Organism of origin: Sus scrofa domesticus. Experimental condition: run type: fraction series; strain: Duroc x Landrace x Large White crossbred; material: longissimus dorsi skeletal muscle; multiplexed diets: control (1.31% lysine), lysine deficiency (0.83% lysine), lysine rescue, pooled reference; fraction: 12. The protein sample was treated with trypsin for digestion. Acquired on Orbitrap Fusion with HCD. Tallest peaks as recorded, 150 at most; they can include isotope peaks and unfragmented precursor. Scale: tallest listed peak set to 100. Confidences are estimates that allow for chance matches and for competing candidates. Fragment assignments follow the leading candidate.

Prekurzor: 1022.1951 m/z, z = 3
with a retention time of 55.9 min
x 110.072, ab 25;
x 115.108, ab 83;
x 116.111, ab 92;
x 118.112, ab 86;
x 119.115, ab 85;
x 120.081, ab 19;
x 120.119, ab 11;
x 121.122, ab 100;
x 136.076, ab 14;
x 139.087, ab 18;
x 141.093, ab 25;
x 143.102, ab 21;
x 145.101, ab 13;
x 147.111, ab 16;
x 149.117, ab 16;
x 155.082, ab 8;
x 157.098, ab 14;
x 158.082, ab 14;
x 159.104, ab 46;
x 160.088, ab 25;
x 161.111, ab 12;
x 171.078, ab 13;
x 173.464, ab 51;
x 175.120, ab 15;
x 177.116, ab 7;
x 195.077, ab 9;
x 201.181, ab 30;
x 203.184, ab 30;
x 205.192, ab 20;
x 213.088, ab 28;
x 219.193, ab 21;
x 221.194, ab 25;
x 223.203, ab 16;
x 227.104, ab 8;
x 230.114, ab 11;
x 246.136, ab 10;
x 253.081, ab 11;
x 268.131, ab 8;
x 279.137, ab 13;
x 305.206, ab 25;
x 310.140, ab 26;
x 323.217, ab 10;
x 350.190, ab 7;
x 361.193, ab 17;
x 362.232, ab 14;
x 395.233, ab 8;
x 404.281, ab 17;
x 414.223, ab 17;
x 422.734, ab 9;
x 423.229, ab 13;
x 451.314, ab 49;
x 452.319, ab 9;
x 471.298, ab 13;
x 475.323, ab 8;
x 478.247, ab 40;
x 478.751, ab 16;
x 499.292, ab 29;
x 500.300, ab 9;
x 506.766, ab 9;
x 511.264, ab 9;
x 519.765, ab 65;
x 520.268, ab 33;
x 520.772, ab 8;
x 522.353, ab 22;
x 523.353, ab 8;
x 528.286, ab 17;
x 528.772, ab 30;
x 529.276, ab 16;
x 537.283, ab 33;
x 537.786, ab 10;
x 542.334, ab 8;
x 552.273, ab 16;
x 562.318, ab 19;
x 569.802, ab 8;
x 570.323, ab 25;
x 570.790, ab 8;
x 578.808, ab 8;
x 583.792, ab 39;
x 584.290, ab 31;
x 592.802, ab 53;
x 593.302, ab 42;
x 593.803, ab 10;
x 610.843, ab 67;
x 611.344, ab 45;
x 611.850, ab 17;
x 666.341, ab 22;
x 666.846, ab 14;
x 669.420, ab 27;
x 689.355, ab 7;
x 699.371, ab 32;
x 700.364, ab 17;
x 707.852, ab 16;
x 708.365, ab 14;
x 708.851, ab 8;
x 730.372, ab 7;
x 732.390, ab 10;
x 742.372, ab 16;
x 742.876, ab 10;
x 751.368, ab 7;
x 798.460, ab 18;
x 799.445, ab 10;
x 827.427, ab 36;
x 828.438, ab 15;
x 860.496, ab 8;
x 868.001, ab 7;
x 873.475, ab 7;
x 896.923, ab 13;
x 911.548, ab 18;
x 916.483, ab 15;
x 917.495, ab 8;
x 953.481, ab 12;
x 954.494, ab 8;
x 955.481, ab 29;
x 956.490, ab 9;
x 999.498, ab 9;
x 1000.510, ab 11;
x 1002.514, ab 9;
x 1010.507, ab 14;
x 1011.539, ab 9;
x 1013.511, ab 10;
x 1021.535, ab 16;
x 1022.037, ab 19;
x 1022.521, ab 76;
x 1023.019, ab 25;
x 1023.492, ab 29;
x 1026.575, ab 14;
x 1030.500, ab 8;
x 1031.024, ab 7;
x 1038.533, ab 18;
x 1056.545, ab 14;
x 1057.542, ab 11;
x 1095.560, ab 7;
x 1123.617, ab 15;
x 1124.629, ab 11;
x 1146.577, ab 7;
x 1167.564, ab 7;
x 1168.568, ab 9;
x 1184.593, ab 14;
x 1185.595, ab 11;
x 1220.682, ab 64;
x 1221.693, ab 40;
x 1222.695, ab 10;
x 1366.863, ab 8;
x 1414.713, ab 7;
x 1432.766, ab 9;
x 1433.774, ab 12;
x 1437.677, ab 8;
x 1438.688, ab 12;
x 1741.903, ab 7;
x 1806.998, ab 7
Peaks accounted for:
reporter ion: 121.122
reporter ion: 116.111
reporter ion: 118.112
reporter ion: 119.115
reporter ion: 115.108
y8²⁺: 610.843
b7-H2O²⁺: 519.765
y8: 1220.682
b8²⁺: 592.802
y1: 451.314
y8²⁺ isotope: 611.344
b8²⁺ isotope: 593.302
b6²⁺: 478.247
y8 isotope: 1221.693
b8-H2O²⁺: 583.792
b5: 827.427
b7-H2O²⁺ isotope: 520.268
b4: 699.371
b8-H2O²⁺ isotope: 584.290
b7²⁺: 528.772
b2: 499.292
b6: 955.481
int. PD: 213.088
y3: 669.420
int. PDP: 310.140
H immonium: 110.072
b3: 570.323
b9²⁺: 666.341
y2: 522.353
y7²⁺: 562.318
b7-H2O: 1038.533
y4: 798.460
y5: 911.548
b5²⁺: 414.223
y8²⁺ 2nd isotope: 611.850
b7²⁺ isotope: 529.276
b10-H2O²⁺: 707.852
b6²⁺ isotope: 478.751
b5 isotope: 828.438
y7: 1123.617
b1: 362.232
y10-NH3²⁺: 708.365
b7: 1056.545
b9²⁺ isotope: 666.846
y6: 1026.575
b8: 1184.593
a2: 471.298
y10 isotope: 1433.774
b8 isotope: 1185.595
y7 isotope: 1124.629
b7 isotope: 1057.542
int. QT: 230.114
reporter ion: 120.119
y8 2nd isotope: 1222.695
b8²⁺ 2nd isotope: 593.803
y1 isotope: 452.319
b6 isotope: 956.490
b2 isotope: 500.300
b8-NH3 isotope: 1168.568
y10: 1432.766
a3: 542.334
b7-H2O²⁺ 2nd isotope: 520.772
y2 isotope: 523.353
b4²⁺: 350.190
b8-NH3: 1167.564
b11-H2O²⁺: 751.368
b10-H2O: 1414.713
Candidate sequences:
- [iTRAQ8plex]-GHAEQQTQFTSLPDPPDIEFAK[iTRAQ8plex] [secure, 99%]
PTMs: an iTRAQ 8-plex tag on the N-terminus and an iTRAQ 8-plex tag on K22
Theoretical neutral mass: 3063.5763 Da
Share of listed intensity explained: 59%
Cleavages seen: 18 of 21
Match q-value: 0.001